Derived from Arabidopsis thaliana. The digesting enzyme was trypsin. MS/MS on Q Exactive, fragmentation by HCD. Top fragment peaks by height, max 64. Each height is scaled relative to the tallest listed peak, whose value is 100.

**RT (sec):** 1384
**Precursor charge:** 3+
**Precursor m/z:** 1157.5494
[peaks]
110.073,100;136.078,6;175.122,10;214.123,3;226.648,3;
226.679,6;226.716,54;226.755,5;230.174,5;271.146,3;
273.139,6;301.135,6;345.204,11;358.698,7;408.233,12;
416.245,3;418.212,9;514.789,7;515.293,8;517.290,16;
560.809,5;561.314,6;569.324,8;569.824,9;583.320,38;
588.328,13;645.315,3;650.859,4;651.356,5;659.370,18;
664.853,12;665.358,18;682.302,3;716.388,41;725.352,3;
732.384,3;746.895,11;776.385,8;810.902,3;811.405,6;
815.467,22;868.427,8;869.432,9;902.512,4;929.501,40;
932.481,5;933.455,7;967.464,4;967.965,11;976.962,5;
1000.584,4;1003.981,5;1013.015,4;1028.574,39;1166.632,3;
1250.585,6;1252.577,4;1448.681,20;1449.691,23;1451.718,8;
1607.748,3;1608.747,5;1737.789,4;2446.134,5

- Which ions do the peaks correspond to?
  y1 +R = 175.12, y4 +GGE = 418.21, y7 +C(cam)VV = 776.39, y9 +GV = 932.48, y12 +GTC(cam) = 1250.59, y14 +PT = 1448.68, b1 +(tmt)-D = 345.20, b2 +A = 416.25, b3 +T = 517.29, b4 +A = 588.33, b5 +A = 659.37, b6 +G = 716.39, b7 +V = 815.47, b8 +N = 929.50, b9 +V = 1028.57, b10++ +H = 583.32, b11++ +Y = 664.85, b13++ +YE = 810.90, b14++ +D = 868.43, b16-H2O++ = 967.46, b16-NH3++ = 967.97, a9 = 1000.58, int(VN) = 214.12, int(GVN) = 271.15, int(HY-CO) = 273.14, int(HY) = 301.14, Imm-H = 110.07, Imm-Y = 136.08, intact tag = 230.17, b11++ isotope = 665.36, b13++ isotope = 811.41, y14 isotope = 1449.69

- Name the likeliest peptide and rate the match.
    (tmt)-DATAAGVNVHYYEDESAPTGTC(cam)GVC(cam)VVGGER	high